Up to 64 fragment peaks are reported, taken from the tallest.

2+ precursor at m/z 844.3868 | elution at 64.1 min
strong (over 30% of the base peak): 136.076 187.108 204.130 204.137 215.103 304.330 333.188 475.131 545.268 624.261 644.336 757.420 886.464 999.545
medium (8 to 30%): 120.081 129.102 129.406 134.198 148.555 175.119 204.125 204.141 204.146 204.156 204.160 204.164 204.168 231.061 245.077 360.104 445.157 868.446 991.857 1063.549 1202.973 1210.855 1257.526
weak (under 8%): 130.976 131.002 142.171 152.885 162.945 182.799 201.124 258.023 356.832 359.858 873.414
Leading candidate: DVDDEDIEIVPDASR [0.99]
Modified residues: none; Molecular formula: C69H110N18O31; Bonds covered: 9 of 14; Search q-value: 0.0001; Precursor neutral mass: 1686.759 Da; Residues the ladder does not order: D1-V2, E5-D6, P11-D12, A13-S14
What each peak is: 175.12 = y1 +R, 333.19 = y3 +AS, 545.27 = y5 +PD, 644.34 = y6 +V, 757.42 = y7 +I, 886.46 = y8 +E, 999.55 = y9 +I, 215.10 = b2 +DV, 445.16 = b4 +DD, 868.45 = y8-H2O, 187.11 = a2, 231.06 = int(DD), 245.08 = int(DE), 360.10 = int(DDE), 475.13 = int(DDED)

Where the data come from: Digestion was done with trypsin. MS instrument: Q Exactive.